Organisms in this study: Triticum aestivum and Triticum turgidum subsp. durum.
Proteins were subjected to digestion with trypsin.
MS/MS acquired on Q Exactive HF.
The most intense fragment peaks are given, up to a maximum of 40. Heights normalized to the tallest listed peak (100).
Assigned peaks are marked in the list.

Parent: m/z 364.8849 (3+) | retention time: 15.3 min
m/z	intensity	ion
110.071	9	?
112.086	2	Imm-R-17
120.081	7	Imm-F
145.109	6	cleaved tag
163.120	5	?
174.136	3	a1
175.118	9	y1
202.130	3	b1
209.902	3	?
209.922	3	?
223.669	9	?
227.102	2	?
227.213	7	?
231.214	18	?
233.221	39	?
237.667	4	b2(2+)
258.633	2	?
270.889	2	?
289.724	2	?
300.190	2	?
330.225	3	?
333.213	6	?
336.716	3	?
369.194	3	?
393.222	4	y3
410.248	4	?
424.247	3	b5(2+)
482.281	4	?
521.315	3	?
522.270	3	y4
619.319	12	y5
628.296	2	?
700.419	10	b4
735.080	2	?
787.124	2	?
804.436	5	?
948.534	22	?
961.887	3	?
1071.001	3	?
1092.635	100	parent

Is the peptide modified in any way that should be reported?
Yes, the peptide is modified: an iTRAQ 4-plex tag on the N-terminus and an iTRAQ 4-plex tag on K2.

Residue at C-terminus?
The residue is arginine (R).

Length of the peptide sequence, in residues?
Residues: 7.

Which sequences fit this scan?
(+144.10)-GK(+144.10)PEFAR
Reliability: 0.99
Other possibilities: none found

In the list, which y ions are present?
y1, y3, y4 and y5.

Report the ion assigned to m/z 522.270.
m/z 522.270 is due to y4, that is, the last 4 residues (EFAR), charge 1+.

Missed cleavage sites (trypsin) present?
It has none.